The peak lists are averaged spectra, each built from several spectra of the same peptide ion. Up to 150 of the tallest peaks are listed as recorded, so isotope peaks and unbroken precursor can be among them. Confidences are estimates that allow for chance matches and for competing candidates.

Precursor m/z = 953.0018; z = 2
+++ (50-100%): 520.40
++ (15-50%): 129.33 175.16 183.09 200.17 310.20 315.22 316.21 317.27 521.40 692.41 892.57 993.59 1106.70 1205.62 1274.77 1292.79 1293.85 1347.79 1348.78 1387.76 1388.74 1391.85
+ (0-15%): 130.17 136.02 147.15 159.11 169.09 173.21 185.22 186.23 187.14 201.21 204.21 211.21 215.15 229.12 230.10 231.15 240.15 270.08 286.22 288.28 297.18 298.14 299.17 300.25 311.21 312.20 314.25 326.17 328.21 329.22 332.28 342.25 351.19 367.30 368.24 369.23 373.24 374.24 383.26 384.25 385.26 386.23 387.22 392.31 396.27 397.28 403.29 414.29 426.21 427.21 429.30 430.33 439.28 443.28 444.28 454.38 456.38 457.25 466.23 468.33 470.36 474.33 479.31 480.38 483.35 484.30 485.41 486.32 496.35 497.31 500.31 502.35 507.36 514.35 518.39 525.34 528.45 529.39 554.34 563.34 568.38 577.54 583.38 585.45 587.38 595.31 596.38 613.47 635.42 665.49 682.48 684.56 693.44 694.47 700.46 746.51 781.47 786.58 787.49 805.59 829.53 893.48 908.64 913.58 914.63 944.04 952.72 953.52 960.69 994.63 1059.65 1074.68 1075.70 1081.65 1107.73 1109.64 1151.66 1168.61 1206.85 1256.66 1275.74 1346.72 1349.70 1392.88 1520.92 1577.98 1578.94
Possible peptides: {"AQQGEVSVITSLGDPLYK": "99%"}
Formula: C84H137N21O29 | Calculated mass: 1903.9891 Da | Cleavages seen: 14 of 17 | Order not shown by the fragments: A1-Q2, P15-Y17
Identified fragments: 147.15: y1; 520.40: y4; 635.42: y5; 692.41: y6; 805.59: y7; 892.57: y8; 993.59: y9; 1106.70: y10; 1205.62: y11; 1292.79: y12; 1391.85: y13; 1520.92: y14; 200.17: b2; 328.21: b3; 385.26: b4; 514.35: b5; 613.47: b6; 700.46: b7; 502.35: y4-H2O; 787.49: y7-H2O; 1274.77: y12-H2O; 183.09: b2-NH3; 367.30: b4-H2O; 368.24: b4-NH3; 496.35: b5-H2O; 497.31: b5-NH3; 595.31: b6-H2O; 596.38: b6-NH3; 781.47: b8-H2O; 585.45: a6; 310.20: y2 or b3-H2O; 1577.98: y15 or b16-H2O; 944.04: prec-H2O++; 136.02: imm. Y; 521.40: y4 M+1; 693.44: y6 M+1; 893.48: y8 M+1; 994.63: y9 M+1; 1107.73: y10 M+1; 1293.85: y12 M+1; 1392.88: y13 M+1

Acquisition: The sample was taken from Zea mays. Fragmented using HCD. Fragment m/z values are accurate only to about 0.5.